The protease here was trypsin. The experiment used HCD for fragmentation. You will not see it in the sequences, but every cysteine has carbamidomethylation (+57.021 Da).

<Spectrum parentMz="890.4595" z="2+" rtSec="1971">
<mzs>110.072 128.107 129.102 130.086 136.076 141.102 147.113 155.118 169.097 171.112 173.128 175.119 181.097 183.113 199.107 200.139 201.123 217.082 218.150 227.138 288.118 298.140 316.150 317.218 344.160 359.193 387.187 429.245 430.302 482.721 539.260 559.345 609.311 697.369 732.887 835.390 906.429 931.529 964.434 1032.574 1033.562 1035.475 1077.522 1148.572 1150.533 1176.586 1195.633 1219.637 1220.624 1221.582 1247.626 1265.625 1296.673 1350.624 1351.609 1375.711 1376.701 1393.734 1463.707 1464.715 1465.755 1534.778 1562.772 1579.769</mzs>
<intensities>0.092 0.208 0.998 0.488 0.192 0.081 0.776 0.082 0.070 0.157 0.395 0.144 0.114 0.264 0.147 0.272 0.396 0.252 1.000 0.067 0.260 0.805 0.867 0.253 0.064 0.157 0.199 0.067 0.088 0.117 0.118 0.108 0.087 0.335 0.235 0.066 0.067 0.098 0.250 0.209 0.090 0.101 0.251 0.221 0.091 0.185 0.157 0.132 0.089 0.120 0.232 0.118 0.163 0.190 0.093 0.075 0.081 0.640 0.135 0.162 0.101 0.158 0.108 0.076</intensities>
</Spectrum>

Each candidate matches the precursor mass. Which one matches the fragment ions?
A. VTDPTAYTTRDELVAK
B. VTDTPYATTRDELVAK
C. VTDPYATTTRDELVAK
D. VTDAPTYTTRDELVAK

D
Matched b and y fragment ions: 16 for A, 15 for B, 15 for C and 19 for D.

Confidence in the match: confident, 99%
Fragment ions:
m/z 129.102: y1-H2O
m/z 130.086: y1-NH3
m/z 136.076: imm Y
m/z 141.102: int AP-CO
m/z 147.113: y1
m/z 169.097: int AP
m/z 171.112: int VA
m/z 173.128: a2
m/z 181.097: int PT-H2O
m/z 183.113: b2-H2O
m/z 199.107: int PT
m/z 200.139: y2-H2O
m/z 201.123: b2
m/z 217.082: int TD
m/z 218.150: y2
m/z 288.118: int TDA
m/z 298.140: b3-H2O
m/z 316.150: b3
m/z 317.218: y3
m/z 359.193: a4
m/z 387.187: b4
m/z 430.302: y4
m/z 559.345: y5
m/z 697.369: y12^2
m/z 732.887: y13^2
m/z 931.529: y8
m/z 1032.574: y9
m/z 1195.633: y10
m/z 1221.582: b11
m/z 1296.673: y11
m/z 1350.624: b12
m/z 1375.711: y12-H2O
m/z 1376.701: y12-NH3
m/z 1393.734: y12
m/z 1463.707: b13
m/z 1464.715: b13 iso1
m/z 1534.778: a14
m/z 1562.772: b14